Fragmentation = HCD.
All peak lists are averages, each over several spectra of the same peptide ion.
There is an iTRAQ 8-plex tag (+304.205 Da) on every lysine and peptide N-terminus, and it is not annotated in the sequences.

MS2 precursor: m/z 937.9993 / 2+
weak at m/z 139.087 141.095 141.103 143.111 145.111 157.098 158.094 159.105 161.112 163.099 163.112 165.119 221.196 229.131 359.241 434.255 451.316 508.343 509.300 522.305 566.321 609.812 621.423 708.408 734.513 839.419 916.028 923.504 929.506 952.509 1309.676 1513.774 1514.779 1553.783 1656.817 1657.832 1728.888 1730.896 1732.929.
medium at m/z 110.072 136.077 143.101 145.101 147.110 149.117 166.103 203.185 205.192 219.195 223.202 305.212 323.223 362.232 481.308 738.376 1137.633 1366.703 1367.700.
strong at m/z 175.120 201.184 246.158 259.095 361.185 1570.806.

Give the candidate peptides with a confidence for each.
GFGGDTLNTSVYIAR
Est. probability: 99%
Competing matches: nothing close

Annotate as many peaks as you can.
136.08 is imm(Y); 158.09 is y1-NH3; 175.12 is y1; 229.13 is y2-NH3; 246.16 is y2; 305.21 is intact tag; 359.24 is y3; 362.23 is b1; 481.31 is a2; 509.30 is b2; 522.31 is y4; 566.32 is b3; 708.41 is y6; 738.38 is b5; 839.42 is b6; 923.50 is y8; 952.51 is b7; 1137.63 is y10; 1309.68 is y12; 1366.70 is y13; 1367.70 is y13 M+1; 1513.77 is y14; 1514.78 is y14 M+1

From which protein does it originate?
2-dehydro-3-deoxygluconokinase (kdgK, P37647), residues 25 to 39.

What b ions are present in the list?
b1, b2, b3, b5, b6 and b7.